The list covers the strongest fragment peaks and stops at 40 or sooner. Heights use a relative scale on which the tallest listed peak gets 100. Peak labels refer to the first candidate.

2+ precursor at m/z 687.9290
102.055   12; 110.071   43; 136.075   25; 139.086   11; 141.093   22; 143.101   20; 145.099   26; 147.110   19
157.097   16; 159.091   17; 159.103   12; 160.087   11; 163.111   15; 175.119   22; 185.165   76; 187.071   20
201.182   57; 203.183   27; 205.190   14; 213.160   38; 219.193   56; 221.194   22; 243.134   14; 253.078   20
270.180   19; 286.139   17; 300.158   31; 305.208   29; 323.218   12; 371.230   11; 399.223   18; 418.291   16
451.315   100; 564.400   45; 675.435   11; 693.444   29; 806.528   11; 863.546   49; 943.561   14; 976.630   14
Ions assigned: 451.32 [y1]; 564.40 [y2]; 693.44 [y3]; 806.53 [y4]; 863.55 [y5]; 976.63 [y6]; 213.16 [b2]; 270.18 [b3]; 399.22 [b4]; 675.44 [y3-H2O]; 185.17 [a2]; 371.23 [a4]; 286.14 [internal VGE]; 102.06 [imm. E]
ID: LVGELGLELK[+304.2054]
Chance of being right: 99%
Modifications: an iTRAQ 8-plex tag on K10
Molecular formula: C56[13C]7H111N14[15N]O18
Matched intensity: 43%
Bond coverage: 8 of 9
From protein: Persulfide dioxygenase ETHE1, mitochondrial (C7M84_005823, A0A3R7QRL1)
Location: 89-98
Species: Penaeus vannamei
Precursor neutral mass: 1373.843 Da
Order taken from the database: L1-V2

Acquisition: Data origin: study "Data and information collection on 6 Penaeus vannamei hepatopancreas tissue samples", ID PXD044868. Sample source (organism): Penaeus vannamei. Conditions of this sample: material: hepatopancreas; treatment: white spot syndrome virus infection; time: 12 h post infection. The protein sample was treated with trypsin for digestion. Measured on Q Exactive HF.